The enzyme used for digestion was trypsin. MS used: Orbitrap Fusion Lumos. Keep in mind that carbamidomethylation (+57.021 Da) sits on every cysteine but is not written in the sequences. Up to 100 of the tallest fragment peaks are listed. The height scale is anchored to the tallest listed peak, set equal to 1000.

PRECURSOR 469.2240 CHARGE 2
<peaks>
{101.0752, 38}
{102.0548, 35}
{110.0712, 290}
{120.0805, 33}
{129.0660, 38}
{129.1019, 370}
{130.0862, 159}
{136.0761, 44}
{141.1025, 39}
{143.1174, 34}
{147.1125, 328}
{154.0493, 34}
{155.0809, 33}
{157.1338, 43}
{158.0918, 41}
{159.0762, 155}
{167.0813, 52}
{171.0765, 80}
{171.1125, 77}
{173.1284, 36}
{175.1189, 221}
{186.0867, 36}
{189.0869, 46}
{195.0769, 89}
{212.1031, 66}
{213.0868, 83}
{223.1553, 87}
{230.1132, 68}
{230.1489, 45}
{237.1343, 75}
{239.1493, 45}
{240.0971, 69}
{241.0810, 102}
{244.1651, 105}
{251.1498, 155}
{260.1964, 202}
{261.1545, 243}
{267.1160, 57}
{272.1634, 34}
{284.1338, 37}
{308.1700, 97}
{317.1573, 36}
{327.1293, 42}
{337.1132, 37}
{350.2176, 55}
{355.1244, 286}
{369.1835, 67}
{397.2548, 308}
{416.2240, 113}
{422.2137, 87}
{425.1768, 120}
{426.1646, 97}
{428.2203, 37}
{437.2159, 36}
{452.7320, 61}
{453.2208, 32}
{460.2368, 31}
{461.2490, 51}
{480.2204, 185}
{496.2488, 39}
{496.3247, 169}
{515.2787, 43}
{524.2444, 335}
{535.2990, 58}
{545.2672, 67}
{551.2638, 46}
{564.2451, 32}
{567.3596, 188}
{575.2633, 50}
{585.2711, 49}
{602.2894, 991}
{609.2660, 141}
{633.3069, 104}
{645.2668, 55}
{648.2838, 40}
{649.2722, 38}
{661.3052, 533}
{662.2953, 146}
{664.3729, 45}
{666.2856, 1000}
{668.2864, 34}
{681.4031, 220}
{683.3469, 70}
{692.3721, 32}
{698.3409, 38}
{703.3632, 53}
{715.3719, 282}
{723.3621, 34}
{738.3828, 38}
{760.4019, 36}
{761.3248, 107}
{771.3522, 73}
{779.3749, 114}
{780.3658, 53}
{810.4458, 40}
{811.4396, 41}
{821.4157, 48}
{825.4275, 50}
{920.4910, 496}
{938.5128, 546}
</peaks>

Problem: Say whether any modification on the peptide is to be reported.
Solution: Yes. The peptide carries the following: oxidation on M7.

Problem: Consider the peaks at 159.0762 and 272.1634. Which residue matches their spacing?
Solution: Observed 113.0872, residue mass 113.0841, matched to leucine or isoleucine (L/I).

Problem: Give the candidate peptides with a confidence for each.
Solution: SAIGEGM[Oxidation]TR [99%]

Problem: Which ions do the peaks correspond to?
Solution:
mz,ion
102.0548,imm E
158.0918,y1-NH3
159.0762,b2
175.1189,y1
244.1651,a3
272.1634,b3
416.2240,y4-CH4SO
480.2204,y4
545.2672,y5-CH4SO
602.2894,y6-CH4SO
609.2660,y5
648.2838,y6-H2O
666.2856,y6
715.3719,y7-CH4SO
779.3749,y7
Likely co-fragmented peptide: QENAVHIK/2 at m/z 469.76, with y1 147.1125, y2 260.1964, y3 397.2548, y4 496.3247, y5 567.3596, y6 681.4031, y7 810.4458